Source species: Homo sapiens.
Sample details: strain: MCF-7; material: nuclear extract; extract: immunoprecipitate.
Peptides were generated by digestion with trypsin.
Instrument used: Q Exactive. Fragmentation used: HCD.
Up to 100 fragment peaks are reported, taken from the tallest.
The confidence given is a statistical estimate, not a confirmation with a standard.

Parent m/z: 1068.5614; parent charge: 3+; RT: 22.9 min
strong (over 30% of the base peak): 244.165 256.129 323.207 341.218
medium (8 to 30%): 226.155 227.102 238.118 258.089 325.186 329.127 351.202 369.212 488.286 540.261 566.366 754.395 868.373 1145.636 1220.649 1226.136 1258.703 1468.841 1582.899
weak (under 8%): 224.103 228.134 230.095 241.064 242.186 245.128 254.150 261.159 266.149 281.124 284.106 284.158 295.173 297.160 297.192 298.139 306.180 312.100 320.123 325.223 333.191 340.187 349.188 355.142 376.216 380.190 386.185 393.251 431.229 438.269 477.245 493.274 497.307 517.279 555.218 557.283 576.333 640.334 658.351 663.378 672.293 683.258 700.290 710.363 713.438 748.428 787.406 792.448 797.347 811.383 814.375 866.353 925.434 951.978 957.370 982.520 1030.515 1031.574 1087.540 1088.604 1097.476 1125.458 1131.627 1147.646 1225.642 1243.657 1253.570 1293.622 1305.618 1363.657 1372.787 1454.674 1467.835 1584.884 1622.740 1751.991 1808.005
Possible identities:
1. GPTIKPC[+57.0215]PPC[+57.0215]K[+57.0215]C[+57.0215]PAPNLLGGPSVFIFPPK (moderate, 65%)
2. something else (very weak, 35%)
Peak identities: 244.165 (y2) | 341.218 (y3) | 488.286 (y4) | 748.428 (y6) | 1031.574 (y9) | 1088.604 (y10) | 1145.636 (y11) | 1258.703 (y12) | 1582.899 (y15) | 1225.642 (y22^2) | 256.129 (b3) | 369.212 (b4) | 497.307 (b5) | 754.395 (b7) | 1293.622 (b11) | 811.383 (b14^2) | 226.155 (y2-H2O) | 323.207 (y3-H2O) | 1467.835 (y14-H2O) | 1468.841 (y14-NH3) | 238.118 (b3-H2O) | 351.202 (b4-H2O) | 228.134 (a3) | 230.095 (int PC[+57.0215]-CO) | 242.186 (int IK) | 245.128 (int FP) | 258.089 (int PC[+57.0215]) | 261.159 (int FI) | 266.149 (int PAP) | 284.158 (int PSV) | 325.186 (int PNL) | 329.127 (int C[+57.0215]PA) | 355.142 (int PC[+57.0215]P) | 380.190 (int PAPN) | 386.185 (int KPC[+57.0215]) | 431.229 (int PSVF) | 438.269 (int PNLL) | 493.274 (int PAPNL) | 540.261 (int PPC[+57.0215]K[+57.0215]) | 700.290 (int PPC[+57.0215]K[+57.0215]C[+57.0215]) | 1226.136 (y22^2 M+1)